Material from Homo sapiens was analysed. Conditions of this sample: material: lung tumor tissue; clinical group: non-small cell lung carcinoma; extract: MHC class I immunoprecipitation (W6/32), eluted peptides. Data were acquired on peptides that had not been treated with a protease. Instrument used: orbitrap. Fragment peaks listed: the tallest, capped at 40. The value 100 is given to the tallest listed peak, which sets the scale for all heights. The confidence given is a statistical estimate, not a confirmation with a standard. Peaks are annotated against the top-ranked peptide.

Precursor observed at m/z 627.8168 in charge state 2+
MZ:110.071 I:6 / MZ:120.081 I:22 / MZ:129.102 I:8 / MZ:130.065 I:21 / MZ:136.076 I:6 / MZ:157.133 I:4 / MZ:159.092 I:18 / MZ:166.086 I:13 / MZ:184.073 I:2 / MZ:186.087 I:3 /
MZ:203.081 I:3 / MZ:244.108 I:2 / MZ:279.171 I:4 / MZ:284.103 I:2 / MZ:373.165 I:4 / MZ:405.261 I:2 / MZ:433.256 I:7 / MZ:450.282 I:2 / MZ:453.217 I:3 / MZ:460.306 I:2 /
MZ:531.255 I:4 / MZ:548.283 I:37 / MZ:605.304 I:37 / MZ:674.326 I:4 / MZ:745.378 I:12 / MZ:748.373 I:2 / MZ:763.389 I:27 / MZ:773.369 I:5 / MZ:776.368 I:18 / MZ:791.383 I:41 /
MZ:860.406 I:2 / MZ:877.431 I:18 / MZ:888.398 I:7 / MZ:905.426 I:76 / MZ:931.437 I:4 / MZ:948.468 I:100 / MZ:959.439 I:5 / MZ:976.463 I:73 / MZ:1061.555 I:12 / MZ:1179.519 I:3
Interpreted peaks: 166.09 [y1] | 279.17 [y2] | 433.26 [b3] | 548.28 [b4] | 605.30 [b5] | 791.38 [b6] | 905.43 [b7] | 453.22 [b7 2+] | 976.46 [b8] | 531.26 [b4-NH3] | 773.37 [b6-H2O] | 888.40 [b7-NH3] | 959.44 [b8-NH3] | 405.26 [a3] | 763.39 [a6] | 877.43 [a7] | 948.47 [a8] | 186.09 [int NA] | 244.11 [int GW] | 120.08 [imm. F] | 136.08 [imm. Y] | 159.09 [imm. W]
Candidate: RYLDGWNAIF (confidence 99%)
PTMs: none | Molecular formula: C60H83N15O15 | Intensity explained: 82% | Backbone bonds with an ion: 7 of 9 | Species: Homo sapiens | Precursor neutral mass: 1253.619 Da